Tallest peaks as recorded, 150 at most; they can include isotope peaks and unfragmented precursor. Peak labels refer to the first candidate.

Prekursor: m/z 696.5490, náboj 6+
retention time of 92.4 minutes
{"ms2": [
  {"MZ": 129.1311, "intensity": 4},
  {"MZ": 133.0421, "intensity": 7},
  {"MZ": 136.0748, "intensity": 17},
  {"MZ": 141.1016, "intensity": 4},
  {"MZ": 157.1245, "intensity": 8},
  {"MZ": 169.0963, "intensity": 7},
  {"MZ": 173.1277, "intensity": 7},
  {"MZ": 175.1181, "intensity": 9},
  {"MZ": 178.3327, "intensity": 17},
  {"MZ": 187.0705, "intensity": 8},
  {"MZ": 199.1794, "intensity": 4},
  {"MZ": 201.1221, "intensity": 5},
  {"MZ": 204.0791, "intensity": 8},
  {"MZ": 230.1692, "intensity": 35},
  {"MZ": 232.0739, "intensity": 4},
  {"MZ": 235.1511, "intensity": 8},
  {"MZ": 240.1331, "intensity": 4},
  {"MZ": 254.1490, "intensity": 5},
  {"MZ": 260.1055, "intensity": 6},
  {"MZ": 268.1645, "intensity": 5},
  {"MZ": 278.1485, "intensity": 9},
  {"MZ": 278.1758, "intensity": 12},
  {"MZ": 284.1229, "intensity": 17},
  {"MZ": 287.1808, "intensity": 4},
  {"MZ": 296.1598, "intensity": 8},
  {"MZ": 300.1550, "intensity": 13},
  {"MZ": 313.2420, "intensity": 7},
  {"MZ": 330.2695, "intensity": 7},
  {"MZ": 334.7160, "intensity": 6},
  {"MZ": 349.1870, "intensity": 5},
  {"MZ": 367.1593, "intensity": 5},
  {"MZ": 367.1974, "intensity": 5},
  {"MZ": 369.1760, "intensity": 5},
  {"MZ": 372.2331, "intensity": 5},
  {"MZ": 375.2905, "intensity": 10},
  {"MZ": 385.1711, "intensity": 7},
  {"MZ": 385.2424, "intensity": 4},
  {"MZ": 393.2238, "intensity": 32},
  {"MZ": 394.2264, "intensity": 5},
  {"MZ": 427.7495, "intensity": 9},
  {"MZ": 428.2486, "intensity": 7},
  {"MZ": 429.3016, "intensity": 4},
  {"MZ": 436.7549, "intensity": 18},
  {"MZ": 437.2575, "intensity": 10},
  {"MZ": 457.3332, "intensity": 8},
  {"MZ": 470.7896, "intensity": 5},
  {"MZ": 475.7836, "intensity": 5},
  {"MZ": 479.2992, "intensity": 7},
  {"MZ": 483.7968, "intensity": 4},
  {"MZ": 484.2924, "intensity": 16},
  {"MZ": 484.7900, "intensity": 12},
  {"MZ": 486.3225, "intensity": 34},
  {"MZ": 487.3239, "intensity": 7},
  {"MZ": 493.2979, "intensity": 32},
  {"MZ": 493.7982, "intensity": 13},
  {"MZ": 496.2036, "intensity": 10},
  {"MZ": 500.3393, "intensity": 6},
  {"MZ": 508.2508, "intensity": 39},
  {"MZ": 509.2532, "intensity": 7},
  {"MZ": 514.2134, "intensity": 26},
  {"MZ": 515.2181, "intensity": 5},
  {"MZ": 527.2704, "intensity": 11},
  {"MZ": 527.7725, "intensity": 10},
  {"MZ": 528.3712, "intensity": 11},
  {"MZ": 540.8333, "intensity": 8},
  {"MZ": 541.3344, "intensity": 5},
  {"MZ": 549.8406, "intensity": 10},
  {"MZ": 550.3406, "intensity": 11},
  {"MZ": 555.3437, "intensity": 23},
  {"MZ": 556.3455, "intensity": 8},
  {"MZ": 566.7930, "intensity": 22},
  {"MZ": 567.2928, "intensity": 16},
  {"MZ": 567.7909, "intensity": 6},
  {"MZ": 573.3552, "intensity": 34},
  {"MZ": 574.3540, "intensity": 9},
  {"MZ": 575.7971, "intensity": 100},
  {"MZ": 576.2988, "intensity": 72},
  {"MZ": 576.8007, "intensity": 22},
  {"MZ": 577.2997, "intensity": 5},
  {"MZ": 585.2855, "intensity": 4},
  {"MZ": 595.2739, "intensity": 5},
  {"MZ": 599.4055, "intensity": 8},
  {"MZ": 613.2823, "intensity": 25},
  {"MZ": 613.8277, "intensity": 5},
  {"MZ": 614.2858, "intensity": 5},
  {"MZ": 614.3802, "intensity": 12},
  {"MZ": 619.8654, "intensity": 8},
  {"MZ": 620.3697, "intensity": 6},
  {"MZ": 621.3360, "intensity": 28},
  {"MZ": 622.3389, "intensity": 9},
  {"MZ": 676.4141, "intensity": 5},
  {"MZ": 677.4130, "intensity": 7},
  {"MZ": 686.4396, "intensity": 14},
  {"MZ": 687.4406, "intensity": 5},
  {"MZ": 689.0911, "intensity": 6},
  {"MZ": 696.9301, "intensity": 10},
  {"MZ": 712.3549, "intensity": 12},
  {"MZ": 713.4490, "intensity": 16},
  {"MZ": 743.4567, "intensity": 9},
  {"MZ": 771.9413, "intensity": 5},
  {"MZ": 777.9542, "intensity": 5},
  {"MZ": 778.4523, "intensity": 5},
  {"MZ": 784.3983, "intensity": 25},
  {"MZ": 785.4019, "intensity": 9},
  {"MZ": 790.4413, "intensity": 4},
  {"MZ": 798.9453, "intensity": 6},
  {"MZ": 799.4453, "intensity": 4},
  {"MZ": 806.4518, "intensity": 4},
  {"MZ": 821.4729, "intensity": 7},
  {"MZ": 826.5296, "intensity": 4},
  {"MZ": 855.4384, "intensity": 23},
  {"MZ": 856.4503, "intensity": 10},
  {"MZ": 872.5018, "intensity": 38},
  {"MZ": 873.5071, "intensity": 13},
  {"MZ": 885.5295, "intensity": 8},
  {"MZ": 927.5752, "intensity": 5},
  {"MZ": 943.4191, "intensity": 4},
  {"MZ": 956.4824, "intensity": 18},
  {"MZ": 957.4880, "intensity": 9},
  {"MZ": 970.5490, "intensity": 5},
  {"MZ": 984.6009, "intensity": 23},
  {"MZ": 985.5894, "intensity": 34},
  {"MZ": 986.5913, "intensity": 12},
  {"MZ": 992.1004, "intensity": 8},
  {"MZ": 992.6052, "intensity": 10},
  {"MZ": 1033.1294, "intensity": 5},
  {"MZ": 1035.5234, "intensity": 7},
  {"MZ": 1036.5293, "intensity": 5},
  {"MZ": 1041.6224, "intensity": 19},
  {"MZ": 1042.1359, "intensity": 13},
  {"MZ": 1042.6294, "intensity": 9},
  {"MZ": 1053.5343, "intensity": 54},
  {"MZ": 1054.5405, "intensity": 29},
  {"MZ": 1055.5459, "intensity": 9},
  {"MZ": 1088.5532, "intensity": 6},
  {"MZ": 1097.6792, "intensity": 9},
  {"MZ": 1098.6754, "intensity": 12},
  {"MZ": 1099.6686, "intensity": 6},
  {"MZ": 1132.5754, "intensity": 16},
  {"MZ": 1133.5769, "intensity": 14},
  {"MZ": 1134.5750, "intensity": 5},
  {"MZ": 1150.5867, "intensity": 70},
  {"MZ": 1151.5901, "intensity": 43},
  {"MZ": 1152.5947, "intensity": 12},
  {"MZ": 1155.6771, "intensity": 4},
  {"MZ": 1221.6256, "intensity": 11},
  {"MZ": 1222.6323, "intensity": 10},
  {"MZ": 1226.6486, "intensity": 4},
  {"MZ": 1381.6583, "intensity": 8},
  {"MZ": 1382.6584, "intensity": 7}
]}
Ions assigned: reporter at 129.1311 | Imm-C(cam) at 133.0421 | Imm-Y at 136.0748 | internal-PA-CO at 141.1016 | internal-PA at 169.0963 | internal-SL-CO at 173.1277 | y1 at 175.1181 | internal-GE at 187.0705 | internal-SL at 201.1221 | internal-C[Carbamidomethyl]A-CO at 204.0791 | tag ion at 230.1692 | internal-C[Carbamidomethyl]A at 232.0739 | b2-NH3^2 at 235.1511 | internal-VC[Carbamidomethyl] at 260.1055 | internal-VPA at 268.1645 | internal-PPT-H2O at 278.1485 | b3-H2O^2 at 278.1758 | internal-PAD at 284.1229 | b3^2 at 287.1808 | internal-PPT at 296.1598 | internal-LGE at 300.1550 | a1 at 330.2695 | b4-H2O^2 at 334.7160 | internal-APPT at 367.1974 | b5^2 at 372.2331 | internal-PADT at 385.1711 | internal-LIGT at 385.2424 | y3 at 393.2238 | y3 isotope at 394.2264 | b6-H2O^2 at 427.7495 | b6-H2O^2 isotope at 428.2486 | internal-AK[TMT6plex] at 429.3016 | b6^2 at 436.7549 | b6^2 isotope at 437.2575 | internal-K[TMT6plex]V at 457.3332 | b7-H2O^2 at 484.2924 | b7-H2O^2 isotope at 484.7900 | b2 at 486.3225 | b2 isotope at 487.3239 | b7^2 at 493.2979 | b7^2 isotope at 493.7982 | internal-AAK[TMT6plex] at 500.3393 | y4 at 508.2508 | y4 isotope at 509.2532 | internal-PADTE at 514.2134 | internal-PADTE isotope at 515.2181 | y9^2 at 527.2704 | y9^2 isotope at 527.7725 | internal-AK[TMT6plex]V at 528.3712 | b8-H2O^2 at 540.8333 | b8-H2O^2 isotope at 541.3344 | b8^2 at 549.8406 | b8^2 isotope at 550.3406 | b3-H2O at 555.3437 | b3-H2O isotope at 556.3455 | y10-H2O^2 at 566.7930 | y10-H2O^2 isotope at 567.2928 | y10-H2O^2 2nd isotope at 567.7909 | b3 at 573.3552 | b3 isotope at 574.3540 | y10^2 at 575.7971 | y10^2 isotope at 576.2988 | y10^2 2nd isotope at 576.8007 | y10^2 3rd isotope at 577.2997 | internal-AAK[TMT6plex]V at 599.4055 | internal-PADTEV at 613.2823 | internal-PADTEV isotope at 614.2858 | internal-NAAK[TMT6plex] at 614.3802 | b10-H2O^2 at 619.8654 | b10-H2O^2 isotope at 620.3697 | y5 at 621.3360 | y5 isotope at 622.3389 | b11-H2O^2 at 676.4141 | b4 at 686.4396 | b4 isotope at 687.4406 | b5 at 743.4567 | b13^2 at 777.9542 | b13^2 isotope at 778.4523 | y6 at 784.3983 | y6 isotope at 785.4019 | y7 at 855.4384 | b6 at 872.5018 | b6 isotope at 873.5071 | y8 at 956.4824 | y8 isotope at 957.4880 | b7 at 985.5894 | b7 isotope at 986.5913 | b15^2 at 992.1004 | b15^2 isotope at 992.6052 | b16-NH3^2 at 1033.1294 | y9-H2O at 1035.5234 | y9-H2O isotope at 1036.5293 | y9 at 1053.5343 | y9 isotope at 1054.5405 | y9 2nd isotope at 1055.5459 | b8 at 1098.6754 | y10-H2O at 1132.5754 | y10-H2O isotope at 1133.5769 | y10-H2O 2nd isotope at 1134.5750 | y10 at 1150.5867 | y10 isotope at 1151.5901 | y10 2nd isotope at 1152.5947 | y11 at 1221.6256 | y11 isotope at 1222.6323 | y12 at 1381.6583 | y12 isotope at 1382.6584
Top candidate: K[TMT6plex]QSLGELIGTLNAAK[TMT6plex]VPADTEVVC[Carbamidomethyl]APPTAYIDFAR
Est. probability: 0.98
Mods: a TMT 6/10/11-plex tag on K1, a TMT 6/10/11-plex tag on K15 and carbamidomethylation on C24
Chemical formula: C181[13C]8H307N45[15N]2O56S
Precursor error: -1.1 ppm
Explained intensity: 83%
Cleavages seen: 20 of 34
Organism: Homo sapiens
Precursor neutral mass: 4173.250 Da
Residues the ladder does not order: K1-Q2, G9-A13, A14-K15, V16-V23, F33-A34

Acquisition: Sample source (organism): Homo sapiens. Conditions of this sample: material: cultured cells. Protease for the digest: trypsin. The measurements used Orbitrap Fusion Lumos as the mass spectrometer and HCD for fragmentation.